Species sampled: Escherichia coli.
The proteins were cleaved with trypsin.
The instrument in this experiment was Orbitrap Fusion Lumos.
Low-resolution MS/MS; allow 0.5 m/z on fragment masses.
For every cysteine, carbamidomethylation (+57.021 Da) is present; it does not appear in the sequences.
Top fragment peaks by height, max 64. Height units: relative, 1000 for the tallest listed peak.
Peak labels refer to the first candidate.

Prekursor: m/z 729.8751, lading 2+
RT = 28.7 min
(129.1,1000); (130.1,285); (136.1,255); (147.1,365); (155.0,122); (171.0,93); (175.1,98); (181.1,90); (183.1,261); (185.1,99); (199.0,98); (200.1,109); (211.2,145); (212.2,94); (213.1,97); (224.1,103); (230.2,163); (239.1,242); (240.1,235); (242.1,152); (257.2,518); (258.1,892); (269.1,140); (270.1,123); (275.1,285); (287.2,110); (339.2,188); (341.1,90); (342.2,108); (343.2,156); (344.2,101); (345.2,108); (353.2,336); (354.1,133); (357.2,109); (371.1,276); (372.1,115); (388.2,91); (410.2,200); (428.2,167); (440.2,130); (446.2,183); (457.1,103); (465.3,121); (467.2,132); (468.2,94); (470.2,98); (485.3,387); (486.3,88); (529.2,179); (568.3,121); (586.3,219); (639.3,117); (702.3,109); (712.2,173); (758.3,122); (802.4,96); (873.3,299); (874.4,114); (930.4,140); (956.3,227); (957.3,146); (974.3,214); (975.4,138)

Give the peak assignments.
147.1: y1 +K; 275.1: y2 +Q; 388.2: y3 +I; 485.3: y4 +P; 586.3: y5 +T; 802.4: y7 +TD; 930.4: y8 +K; 199.0: b2 +(-17.03)-QS; 270.1: b3 +A; 371.1: b4 +T; 428.2: b5 +G; 529.2: b6 +T; 758.3: b8 +KT; 873.3: b9 +D; 129.1: y1-H2O; 257.2: y2-H2O; 258.1: y2-NH3; 467.2: y4-H2O; 568.3: y5-H2O; 181.1: b2-H2O; 353.2: b4-H2O; 410.2: b5-H2O; 639.3: b7-H2O; 956.3: b10-H2O; 171.0: a2; 242.1: a3; 486.3: y4+i; 874.4: b9+i

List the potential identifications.
(-17.03)-QSATGTKTDTPIQK
Confidence in the match: confident
Alternative assignments: none

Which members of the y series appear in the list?
y1, y2, y3, y4, y5, y7 and y8.

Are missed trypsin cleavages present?
1 altogether: after K7.

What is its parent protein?
Ferrichrome outer membrane transporter/phage receptor (fhuA, P06971), residues 65 to 78.